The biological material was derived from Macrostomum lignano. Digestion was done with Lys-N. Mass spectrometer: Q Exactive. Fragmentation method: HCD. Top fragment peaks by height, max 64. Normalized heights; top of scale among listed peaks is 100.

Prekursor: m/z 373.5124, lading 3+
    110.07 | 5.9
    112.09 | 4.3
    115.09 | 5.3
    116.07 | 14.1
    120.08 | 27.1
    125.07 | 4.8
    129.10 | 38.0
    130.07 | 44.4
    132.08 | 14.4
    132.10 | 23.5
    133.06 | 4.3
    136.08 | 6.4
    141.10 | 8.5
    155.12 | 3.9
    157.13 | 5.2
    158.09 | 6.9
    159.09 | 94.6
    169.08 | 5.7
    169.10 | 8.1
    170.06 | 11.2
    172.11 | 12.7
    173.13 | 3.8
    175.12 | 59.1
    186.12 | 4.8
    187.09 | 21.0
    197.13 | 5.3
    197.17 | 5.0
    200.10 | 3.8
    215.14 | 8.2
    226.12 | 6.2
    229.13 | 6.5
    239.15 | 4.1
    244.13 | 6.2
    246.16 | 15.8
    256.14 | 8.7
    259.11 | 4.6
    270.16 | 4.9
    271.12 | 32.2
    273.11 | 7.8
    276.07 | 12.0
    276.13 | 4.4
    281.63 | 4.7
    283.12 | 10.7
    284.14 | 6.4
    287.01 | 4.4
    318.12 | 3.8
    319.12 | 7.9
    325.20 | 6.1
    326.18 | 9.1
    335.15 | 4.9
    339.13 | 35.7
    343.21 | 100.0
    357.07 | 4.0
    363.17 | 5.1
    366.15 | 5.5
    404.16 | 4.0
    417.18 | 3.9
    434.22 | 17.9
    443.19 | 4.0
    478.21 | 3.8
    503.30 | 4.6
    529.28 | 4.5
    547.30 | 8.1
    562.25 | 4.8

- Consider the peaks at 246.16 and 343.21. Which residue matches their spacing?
  They sit 97.05 apart, and that matches proline (P) (residue mass 97.05).

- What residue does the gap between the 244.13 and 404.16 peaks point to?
  The step is 160.03; cysteine (C) with carbamidomethylation has residue mass 160.03 and matches it.

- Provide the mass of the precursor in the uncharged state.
  (m/z − 1.00728) × 3 = 1117.515 Da.

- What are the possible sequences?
  KDC[Carbamidomethyl]WWPAR (very high, 99%)

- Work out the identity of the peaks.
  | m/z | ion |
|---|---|
| 112.09 | immonium R-NH3 |
| 158.09 | y1-NH3 |
| 159.09 | immonium W |
| 172.11 | y3++ |
| 175.12 | y1 |
| 226.12 | b2-H2O |
| 229.13 | y2-NH3 |
| 244.13 | b2 |
| 246.16 | y2 |
| 325.20 | y3-H2O |
| 326.18 | y3-NH3 |
| 343.21 | y3 |
| 404.16 | b3 |

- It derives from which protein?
  UPF0160 protein MYG1, mitochondrial (A0A1I8IWH6), residues 268 to 275 (other genes whose proteins hold it: 5).